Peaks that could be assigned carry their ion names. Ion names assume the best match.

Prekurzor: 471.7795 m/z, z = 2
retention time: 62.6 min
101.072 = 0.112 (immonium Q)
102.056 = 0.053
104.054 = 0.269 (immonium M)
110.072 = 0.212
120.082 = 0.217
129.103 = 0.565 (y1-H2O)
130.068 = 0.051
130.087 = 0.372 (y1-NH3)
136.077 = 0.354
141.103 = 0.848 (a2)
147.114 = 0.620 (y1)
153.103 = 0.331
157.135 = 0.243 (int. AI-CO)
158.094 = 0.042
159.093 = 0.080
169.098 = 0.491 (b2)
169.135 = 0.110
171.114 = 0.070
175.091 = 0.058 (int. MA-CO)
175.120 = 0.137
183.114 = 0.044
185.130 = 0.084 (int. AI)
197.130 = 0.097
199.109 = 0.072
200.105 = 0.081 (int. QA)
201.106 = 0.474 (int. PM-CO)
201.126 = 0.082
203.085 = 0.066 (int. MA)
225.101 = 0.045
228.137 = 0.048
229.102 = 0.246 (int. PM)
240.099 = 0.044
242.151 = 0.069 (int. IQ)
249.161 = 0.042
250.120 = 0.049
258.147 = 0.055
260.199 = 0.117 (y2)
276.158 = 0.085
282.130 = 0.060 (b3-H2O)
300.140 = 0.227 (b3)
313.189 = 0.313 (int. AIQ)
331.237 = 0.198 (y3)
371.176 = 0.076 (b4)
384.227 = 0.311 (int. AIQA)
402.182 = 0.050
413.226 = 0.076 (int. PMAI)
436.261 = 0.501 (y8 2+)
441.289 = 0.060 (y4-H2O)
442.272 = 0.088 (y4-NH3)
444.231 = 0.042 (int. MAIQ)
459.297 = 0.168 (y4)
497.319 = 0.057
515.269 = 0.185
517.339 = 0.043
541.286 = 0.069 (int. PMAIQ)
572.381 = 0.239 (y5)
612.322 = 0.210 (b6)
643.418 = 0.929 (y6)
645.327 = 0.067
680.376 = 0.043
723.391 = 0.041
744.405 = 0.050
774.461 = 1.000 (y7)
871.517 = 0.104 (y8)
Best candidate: APMAIQAIK
ID confidence: very high
Mods: none; Precursor error: +8.1 ppm; Bonds covered: 8 of 8; Source protein: Cuticle protein (101737341, A0A8R2APN8); Location: 42-50; Species: Bombyx mori; Observed mass: 941.544 Da

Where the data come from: Sample origin: Bombyx mori. Experimental condition: material: whole animal; time: egg, freshly laid (white); stage: egg. Peptides were generated by digestion with trypsin. These are HCD spectra acquired on Orbitrap Exploris 480.